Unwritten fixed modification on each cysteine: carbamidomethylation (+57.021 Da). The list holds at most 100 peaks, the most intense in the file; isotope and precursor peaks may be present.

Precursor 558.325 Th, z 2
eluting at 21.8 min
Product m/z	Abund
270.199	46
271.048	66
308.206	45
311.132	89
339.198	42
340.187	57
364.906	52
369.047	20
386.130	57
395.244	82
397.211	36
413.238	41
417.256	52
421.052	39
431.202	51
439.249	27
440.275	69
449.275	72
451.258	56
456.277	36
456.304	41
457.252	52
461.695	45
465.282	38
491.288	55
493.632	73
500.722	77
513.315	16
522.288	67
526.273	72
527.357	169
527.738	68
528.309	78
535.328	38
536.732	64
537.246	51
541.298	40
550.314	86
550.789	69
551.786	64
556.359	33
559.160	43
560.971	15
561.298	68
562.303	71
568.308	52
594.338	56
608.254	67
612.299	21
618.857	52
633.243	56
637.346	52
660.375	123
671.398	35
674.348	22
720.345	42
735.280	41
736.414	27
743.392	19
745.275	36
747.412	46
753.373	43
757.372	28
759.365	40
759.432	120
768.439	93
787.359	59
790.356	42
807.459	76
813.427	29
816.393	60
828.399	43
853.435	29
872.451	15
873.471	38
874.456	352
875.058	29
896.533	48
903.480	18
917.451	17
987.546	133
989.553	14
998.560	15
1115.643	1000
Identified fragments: b3-H2O = 339.198; b3-NH3 = 340.187; b4-NH3 = 439.249; b4 = 456.277; y5 = 561.298; y6 = 660.375; y7 = 759.432; y8 = 874.456; y9 = 987.546; precursor = 1115.643
First choice: KLDVVGTVER (0.99)
Molecular formula: C48H86N14O16; Calculated monoisotopic mass: 1114.6346 Da; Matched intensity: 35%; Backbone bonds with an ion: 5 of 9; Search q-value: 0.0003; Protein: Large ribosomal subunit protein uL2 (rplB, Q57CR1); Taxon: Brucella abortus; Measured neutral mass: 1114.635 Da; Order taken from the database: G6-R10

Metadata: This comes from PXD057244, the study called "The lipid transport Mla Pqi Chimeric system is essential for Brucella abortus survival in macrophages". Species: Brucella abortus. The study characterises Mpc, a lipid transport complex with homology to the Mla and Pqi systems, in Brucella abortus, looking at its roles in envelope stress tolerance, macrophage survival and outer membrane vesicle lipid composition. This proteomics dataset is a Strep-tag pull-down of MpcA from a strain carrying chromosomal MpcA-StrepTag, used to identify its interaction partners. Recorded for this sample: material: cell lysate; extract: Strep-tag affinity pull-down of MpcA (MagStrep XT beads). The protease used was trypsin. The experiment used timsTOF Pro as its mass spectrometer.